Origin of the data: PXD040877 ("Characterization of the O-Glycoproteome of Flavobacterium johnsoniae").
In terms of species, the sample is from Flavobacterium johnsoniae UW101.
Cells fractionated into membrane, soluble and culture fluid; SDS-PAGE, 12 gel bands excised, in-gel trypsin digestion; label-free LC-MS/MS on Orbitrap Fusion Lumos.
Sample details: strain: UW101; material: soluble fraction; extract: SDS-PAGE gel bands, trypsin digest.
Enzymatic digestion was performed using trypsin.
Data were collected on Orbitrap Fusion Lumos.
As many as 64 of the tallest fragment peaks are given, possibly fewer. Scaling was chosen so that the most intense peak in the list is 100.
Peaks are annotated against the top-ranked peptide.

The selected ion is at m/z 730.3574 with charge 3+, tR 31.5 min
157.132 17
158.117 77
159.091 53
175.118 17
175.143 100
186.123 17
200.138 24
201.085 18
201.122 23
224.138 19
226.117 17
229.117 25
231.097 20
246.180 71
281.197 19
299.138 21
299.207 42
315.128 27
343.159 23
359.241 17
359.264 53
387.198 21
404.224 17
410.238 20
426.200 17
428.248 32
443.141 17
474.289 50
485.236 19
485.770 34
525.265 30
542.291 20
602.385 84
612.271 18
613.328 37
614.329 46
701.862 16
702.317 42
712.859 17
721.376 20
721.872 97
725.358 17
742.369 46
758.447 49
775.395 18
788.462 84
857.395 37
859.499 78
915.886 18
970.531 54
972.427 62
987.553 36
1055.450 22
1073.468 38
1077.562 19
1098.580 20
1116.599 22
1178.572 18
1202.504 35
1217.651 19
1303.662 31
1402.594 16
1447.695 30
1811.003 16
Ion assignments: nothing assigned
Ranking: unknown
Observed mass: 2188.050 Da